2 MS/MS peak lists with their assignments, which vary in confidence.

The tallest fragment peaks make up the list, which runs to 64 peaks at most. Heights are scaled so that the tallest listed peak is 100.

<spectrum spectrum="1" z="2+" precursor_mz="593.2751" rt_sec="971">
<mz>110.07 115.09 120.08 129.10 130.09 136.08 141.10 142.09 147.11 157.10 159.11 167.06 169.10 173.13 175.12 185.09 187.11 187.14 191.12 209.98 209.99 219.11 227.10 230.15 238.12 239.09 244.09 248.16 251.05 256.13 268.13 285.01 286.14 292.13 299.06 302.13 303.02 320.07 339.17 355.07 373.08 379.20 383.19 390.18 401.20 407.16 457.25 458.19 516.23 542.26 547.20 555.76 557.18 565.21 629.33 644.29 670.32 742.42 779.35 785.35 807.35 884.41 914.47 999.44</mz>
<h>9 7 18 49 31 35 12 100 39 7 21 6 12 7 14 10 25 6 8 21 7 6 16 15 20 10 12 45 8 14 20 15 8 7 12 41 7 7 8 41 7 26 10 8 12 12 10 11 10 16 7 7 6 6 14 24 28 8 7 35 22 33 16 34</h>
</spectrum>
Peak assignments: y1 +K 147.11, y2 +T 248.16, y3 +M 379.20, y4 +Y 542.26, y6 +GA 670.32, y7 +D 785.35, y8 +V 884.41, y9 +D 999.44, b2 +K[Carboxymethyl]D 302.13, b3 +V 401.20, b4 +D 516.23, b6 +GA 644.29, b7 +Y 807.35, y1-H2O 129.10, y1-NH3 130.09, y2-H2O 230.15, b3-H2O 383.19, a1 159.11, a7 779.35, internal DGA 244.09, internal GAY 292.13, internal DGAY 407.16, Imm-Y 136.08
Sequence: K[Carboxymethyl]DVDGAYMTK, more likely than not, 75%

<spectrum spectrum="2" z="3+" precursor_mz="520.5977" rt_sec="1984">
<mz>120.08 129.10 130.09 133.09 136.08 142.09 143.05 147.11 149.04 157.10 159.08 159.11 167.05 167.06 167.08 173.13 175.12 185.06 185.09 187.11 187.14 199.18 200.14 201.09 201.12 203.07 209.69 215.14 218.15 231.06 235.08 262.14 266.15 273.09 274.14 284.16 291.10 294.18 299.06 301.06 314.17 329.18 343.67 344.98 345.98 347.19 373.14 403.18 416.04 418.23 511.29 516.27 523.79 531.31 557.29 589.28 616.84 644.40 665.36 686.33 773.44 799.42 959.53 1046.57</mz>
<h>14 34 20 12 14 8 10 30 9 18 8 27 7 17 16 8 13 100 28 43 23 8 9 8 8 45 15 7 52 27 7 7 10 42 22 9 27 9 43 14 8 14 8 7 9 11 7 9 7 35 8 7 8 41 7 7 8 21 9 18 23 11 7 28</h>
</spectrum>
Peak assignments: y1 +K 147.11, y2 +A 218.15, y3 +E 347.19, y4 +A 418.23, y5 +L 531.31, y6 +I 644.40, y7 +E 773.44, y8 +K[Carboxymethyl] 959.53, y9 +S 1046.57, y9²⁺ 523.79, y11²⁺ +SV 616.84, y12²⁺ +P 665.36, b2 +DD 231.06, y1-H2O 129.10, y1-NH3 130.09, y2-H2O 200.14, y2-NH3 201.12, y3-H2O 329.18, a2 203.07, internal PSV-H2O 266.15, internal SVS 274.14, internal PSV 284.16, internal LAE 314.17, internal SK[Carboxymethyl]E 403.18, internal SK[Carboxymethyl]EI 516.27, internal PSVSK[Carboxymethyl] 557.29, internal PSVSK[Carboxymethyl]E 686.33
Sequence: DDPSVSK[Carboxymethyl]EILAEAK, more likely than not, 75%

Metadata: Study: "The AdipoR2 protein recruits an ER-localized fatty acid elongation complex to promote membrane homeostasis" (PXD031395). Organisms in this study: Caenorhabditis elegans and Homo sapiens. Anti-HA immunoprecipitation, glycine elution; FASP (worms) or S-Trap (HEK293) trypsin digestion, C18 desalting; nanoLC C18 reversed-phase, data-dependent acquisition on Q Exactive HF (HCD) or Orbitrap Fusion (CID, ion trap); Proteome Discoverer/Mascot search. The sample: strain: HEK293; material: cells; extract: anti-HA immunoprecipitate; method: Q Exactive HF, HCD. Enzymatic digestion was performed using trypsin. MS2 fragmentation method: HCD.